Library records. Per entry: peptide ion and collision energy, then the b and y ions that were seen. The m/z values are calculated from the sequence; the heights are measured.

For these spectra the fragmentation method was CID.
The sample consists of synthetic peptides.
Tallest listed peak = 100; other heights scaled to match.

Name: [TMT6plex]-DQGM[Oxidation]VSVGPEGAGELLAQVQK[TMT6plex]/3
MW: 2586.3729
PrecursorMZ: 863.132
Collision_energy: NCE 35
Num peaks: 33
345.197 6 b1
376.276 34 y1
458.295 3 y6++
473.256 20 b2
504.334 100 y2
530.277 3 b3
603.403 46 y3
607.869 6 y9++
671.898 3 y11++
677.313 14 b4
731.461 49 y4
736.420 6 y12++
776.381 49 b5
784.946 20 y13++
802.498 66 y5
813.457 17 y14++
906.507 3 y16++
915.582 20 y6
956.041 6 y17++
962.481 80 b7
1019.503 17 b8
1028.667 11 y7
1029.559 6 y18++
1058.069 9 y19++
1122.099 14 y20++
1157.709 6 y8
1214.731 11 y9
1245.598 6 b10
1302.620 3 b11
1373.657 9 b12
1568.885 3 y13
1672.805 3 b15
1856.926 3 b17

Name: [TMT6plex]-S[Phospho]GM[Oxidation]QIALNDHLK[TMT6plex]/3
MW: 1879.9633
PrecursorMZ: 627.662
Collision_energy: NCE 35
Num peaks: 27
245.184 1 y2++
313.713 22 y3++
371.226 7 y4++
376.276 73 y1
397.169 7 b1
428.248 13 y5++
454.190 2 b2
484.790 16 y6++
489.360 45 y2
520.309 12 y7++
576.851 10 y8++
601.225 100 b3
640.880 4 y9++
696.813 14 b10++
714.398 3 y10++
729.284 13 b4
741.446 12 y4
742.908 11 y11++
753.355 27 b11++
842.368 8 b5
855.489 25 y5
913.405 15 b6
968.573 6 y6
1026.489 8 b7
1039.610 3 y7
1140.532 1 b8
1255.559 6 b9

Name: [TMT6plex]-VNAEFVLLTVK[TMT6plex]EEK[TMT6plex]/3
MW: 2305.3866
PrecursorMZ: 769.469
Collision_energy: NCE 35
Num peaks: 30
329.239 21 b1
376.276 86 y1
443.282 21 b2
496.313 21 y4++
505.318 57 y2
514.319 14 b3
545.847 29 y5++
596.371 57 y6++
634.361 50 y3
643.361 71 b4
652.913 57 y7++
709.455 29 y8++
758.989 14 y9++
790.430 71 b5
832.524 57 y10++
837.024 71 b11++
889.498 100 b6
897.045 29 y11++
901.545 71 b12++
932.563 29 y12++
966.066 57 b13++
989.585 71 y13++
991.619 64 y4
1002.582 57 b7
1090.687 29 y5
1115.666 29 b8
1191.735 50 y6
1216.714 14 b9
1304.819 21 y7
1417.903 14 y8

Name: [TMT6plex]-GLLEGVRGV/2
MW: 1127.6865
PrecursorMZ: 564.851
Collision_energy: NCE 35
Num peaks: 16
175.108 2 y2
287.192 9 b1
331.209 3 y3
400.276 21 b2
430.277 1 y4
477.800 98 b7++
487.299 88 y5
506.311 16 b8++
513.360 32 b3
616.341 12 y6
642.402 100 b4
699.424 42 b5
729.425 24 y7
798.492 40 b6
842.509 8 y8
954.593 3 b7

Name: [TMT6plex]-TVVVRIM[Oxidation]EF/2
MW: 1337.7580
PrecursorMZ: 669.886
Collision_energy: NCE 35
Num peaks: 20
295.129 2 y2
331.218 20 b1
392.766 22 b5++
405.713 3 y6++
430.286 22 b2
442.164 7 y3
449.308 7 b6++
504.781 5 y8++
522.826 13 b7++
529.355 54 b3
555.248 74 y4
587.347 100 b8++
628.423 65 b4
711.349 7 y5
784.524 5 b5
810.418 13 y6
897.608 4 b6
909.486 22 y7
1008.555 28 y8
1044.644 3 b7

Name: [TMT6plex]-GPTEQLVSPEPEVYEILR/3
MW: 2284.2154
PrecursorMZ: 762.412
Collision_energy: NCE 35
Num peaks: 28
287.192 4 b1
288.203 3 y2
396.734 1 y6++
401.287 2 y3
461.256 4 y7++
485.292 5 b3
509.782 18 y8++
530.330 3 y4
614.335 8 b4
622.830 100 y10++
666.346 92 y11++
693.393 14 y5
715.880 17 y12++
742.393 36 b5
772.422 23 y13++
792.461 3 y6
836.451 5 y14++
855.477 37 b6
921.504 1 y7
954.546 48 b7
1000.023 7 y17++
1018.557 31 y8
1041.578 44 b8
1147.599 5 y9
1244.652 50 y10
1267.673 3 b10
1331.684 26 y11
1430.753 2 y12

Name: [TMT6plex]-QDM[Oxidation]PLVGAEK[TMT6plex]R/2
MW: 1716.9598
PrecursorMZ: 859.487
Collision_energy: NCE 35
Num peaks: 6
473.256 100 b2
532.377 50 y2
623.363 75 y9++
1098.683 25 y8
1186.598 25 b9
1245.719 50 y9

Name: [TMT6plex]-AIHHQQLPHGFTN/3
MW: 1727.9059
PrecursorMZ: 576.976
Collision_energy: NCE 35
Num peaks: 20
234.108 10 y2
344.708 24 b4++
408.738 34 b5++
414.291 10 b2
438.198 3 y4
472.767 38 b6++
521.259 21 y9++
529.309 83 b7++
551.350 69 b3
589.789 34 y10++
646.365 100 b9++
658.318 17 y11++
672.310 21 y6
674.875 31 b10++
688.409 14 b4
748.410 59 b11++
785.394 7 y7
798.933 10 b12++
913.453 7 y8
1057.610 17 b7

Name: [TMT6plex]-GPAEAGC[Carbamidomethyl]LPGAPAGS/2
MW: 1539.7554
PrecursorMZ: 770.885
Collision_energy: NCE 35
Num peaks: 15
331.161 43 y4
402.198 1 y5
455.282 1 b3
556.273 71 y7
584.324 3 b4
655.361 5 b5
669.357 15 y8
712.383 10 b6
872.413 8 b7
886.409 2 y10
957.446 2 y11
985.497 100 b8
1086.488 1 y12
1139.572 2 b10
1210.609 100 b11

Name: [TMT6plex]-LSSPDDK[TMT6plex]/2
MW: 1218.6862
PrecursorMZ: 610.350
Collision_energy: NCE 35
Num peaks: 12
343.254 22 b1
352.195 1 y4++
376.276 100 y1
395.711 1 y5++
430.286 19 b2
491.303 61 y2
517.318 26 b3
703.382 39 y4
729.398 65 b5
790.414 16 y5
844.425 78 b6
877.446 44 y6

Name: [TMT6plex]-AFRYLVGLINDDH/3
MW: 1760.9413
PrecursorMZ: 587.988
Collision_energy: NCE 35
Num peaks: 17
271.104 7 y2
302.692 2 b3++
386.131 1 y3
440.766 2 b5++
490.300 4 b6++
498.261 2 y9++
500.174 2 y4
518.811 3 b7++
575.353 8 b8++
579.793 2 y10++
631.895 9 b9++
688.916 6 b10++
746.430 66 b11++
767.440 2 b4
783.363 2 y7
803.943 100 b12++
979.593 1 b6

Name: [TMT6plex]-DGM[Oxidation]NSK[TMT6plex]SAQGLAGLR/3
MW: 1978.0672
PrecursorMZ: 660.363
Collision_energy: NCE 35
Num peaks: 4
615.380 50 y10++
633.332 100 b8++
785.463 25 y8
817.946 50 y14++

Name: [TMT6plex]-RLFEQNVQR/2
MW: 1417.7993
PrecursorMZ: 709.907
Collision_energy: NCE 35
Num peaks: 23
303.178 4 y2
386.271 32 b1
387.199 8 y6++
388.237 2 b4++
402.246 8 y3
452.266 5 b5++
460.733 4 y7++
499.355 17 b2
509.288 29 b6++
516.289 8 y4
517.275 4 y8++
558.822 34 b7++
622.851 73 b8++
644.347 100 y5
646.424 22 b3
773.390 10 y6
775.466 96 b4
903.525 13 b5
920.458 37 y7
1017.568 22 b6
1033.542 78 y8
1116.636 28 b7
1244.695 82 b8